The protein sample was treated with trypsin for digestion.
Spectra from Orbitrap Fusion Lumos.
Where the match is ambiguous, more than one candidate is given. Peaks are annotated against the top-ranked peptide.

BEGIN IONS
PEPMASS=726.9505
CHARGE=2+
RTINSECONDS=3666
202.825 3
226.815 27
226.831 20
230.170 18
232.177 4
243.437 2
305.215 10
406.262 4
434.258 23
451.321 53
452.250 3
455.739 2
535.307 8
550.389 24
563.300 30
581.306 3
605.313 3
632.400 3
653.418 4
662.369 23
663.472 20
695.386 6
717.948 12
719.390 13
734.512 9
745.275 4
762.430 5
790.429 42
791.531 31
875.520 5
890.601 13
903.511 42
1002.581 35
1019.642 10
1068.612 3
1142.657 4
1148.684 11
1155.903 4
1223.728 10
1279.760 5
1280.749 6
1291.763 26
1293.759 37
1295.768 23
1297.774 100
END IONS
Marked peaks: 451.321 -> y1+, 550.389 -> y2+, 663.472 -> y3+, 734.512 -> y4+, 791.531 -> y5+, 890.601 -> y6+, 1019.642 -> y7+, 434.258 -> b1+, 563.300 -> b2+, 662.369 -> b3+, 719.390 -> b4+, 790.429 -> b5+, 903.511 -> b6+, 1002.581 -> b7+, 406.262 -> a1+, 535.307 -> a2+, 762.430 -> a5+, 875.520 -> a6+, 717.948 -> precursor-H2O++, 305.215 -> cleaved tag
Candidate peptides:
#1 (+304.21)-EEVGALVK(+304.21): 0.99
Modifications: a TMTpro tag on the N-terminus and a TMTpro tag on K8 | Chemical formula: C53[13C]14H115N11[15N]4O19 | Calculated monoisotopic mass: 1451.8845 Da | Matched intensity: 56% | Backbone bonds with an ion: 7 of 7